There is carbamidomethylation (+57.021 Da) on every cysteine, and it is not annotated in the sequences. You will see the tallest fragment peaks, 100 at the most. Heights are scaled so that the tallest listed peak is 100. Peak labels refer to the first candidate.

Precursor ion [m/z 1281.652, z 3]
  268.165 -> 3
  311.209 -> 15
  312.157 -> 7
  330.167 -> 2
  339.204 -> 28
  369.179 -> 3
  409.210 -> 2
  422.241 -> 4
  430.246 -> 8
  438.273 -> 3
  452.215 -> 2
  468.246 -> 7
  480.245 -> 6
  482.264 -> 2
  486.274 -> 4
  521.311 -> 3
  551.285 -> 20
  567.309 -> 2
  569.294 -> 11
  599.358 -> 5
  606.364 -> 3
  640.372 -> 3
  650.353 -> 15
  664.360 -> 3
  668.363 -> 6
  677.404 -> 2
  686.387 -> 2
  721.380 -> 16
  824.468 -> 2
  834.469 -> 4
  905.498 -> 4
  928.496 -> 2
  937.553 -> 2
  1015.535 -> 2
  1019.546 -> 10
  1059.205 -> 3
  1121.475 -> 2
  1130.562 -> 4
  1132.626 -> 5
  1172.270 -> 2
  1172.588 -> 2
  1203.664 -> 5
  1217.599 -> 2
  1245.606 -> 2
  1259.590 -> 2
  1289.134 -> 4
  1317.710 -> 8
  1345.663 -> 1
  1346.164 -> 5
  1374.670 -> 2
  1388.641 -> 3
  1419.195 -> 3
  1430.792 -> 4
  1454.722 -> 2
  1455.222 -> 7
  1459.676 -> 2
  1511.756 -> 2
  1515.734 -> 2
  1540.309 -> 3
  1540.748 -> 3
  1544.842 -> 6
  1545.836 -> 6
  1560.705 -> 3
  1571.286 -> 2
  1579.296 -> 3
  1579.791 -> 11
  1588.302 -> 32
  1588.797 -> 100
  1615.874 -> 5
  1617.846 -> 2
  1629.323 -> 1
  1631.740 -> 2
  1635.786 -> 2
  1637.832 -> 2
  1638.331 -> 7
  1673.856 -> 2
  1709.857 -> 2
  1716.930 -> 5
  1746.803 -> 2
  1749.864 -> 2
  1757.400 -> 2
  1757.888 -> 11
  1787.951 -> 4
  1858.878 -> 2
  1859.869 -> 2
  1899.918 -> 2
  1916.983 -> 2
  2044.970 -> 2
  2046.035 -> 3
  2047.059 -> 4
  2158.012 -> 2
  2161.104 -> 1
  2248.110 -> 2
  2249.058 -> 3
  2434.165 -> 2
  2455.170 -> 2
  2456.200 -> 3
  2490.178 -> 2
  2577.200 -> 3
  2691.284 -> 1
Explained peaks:
430.25,y3 +PWK
567.31,y4 +H
664.36,y5 +P
721.38,y6 +G
834.47,y7 +I
905.50,y8 +A
1019.55,y9 +N
1132.63,y10 +I
1203.66,y11 +A
1317.71,y12 +N
1430.79,y13 +L
1544.84,y14 +N
1615.87,y15 +A
1716.93,y16 +T
1787.95,y17 +A
1916.98,y18 +E
2046.04,y19 +E
2161.10,y20 +D
2248.11,y21 +S
2490.18,y24 +GGQ
1245.61,y24++
2577.20,y25 +S
1289.13,y25++
1345.66,y26++ +L
1419.20,y27++ +F
1454.72,y28++ +A
1588.30,y31++ +PGI
1637.83,y32++ +V
1757.40,y35++ +PAA
330.17,b3 +ETV
569.29,b6 +PAA
668.36,b7 +V
1579.30,y31-H2O++
1579.79,y31-NH3++
1629.32,y32-NH3++
312.16,b3-H2O
409.21,b4-H2O
480.25,b5-H2O
551.29,b6-H2O
650.35,b7-H2O
640.37,a7
268.17,internal VPA
339.20,internal VPAA
486.27,internal PGIAF
599.36,internal PGIAFL
1455.22,y28++ iso1
1545.84,y14 iso1
1588.80,y31++ iso1
1638.33,y32++ iso1
Candidate sequences:
1) ETVPAAVPGIAFLSGGQSDEEATANLNAINAIGPHPWK (prob. 0.99)
PTMs: none; Chemical formula: C171H264N46O55; Calculated monoisotopic mass: 3841.9275 Da; Share of listed intensity explained: 74%; Bond coverage: 27 of 37; Observed mass: 3841.934 Da; Order taken from the database: E1-V3, P4-A6, P8-I10, G15-Q17, P36-K38

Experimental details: For digestion, trypsin was used. The instrument was Q Exactive.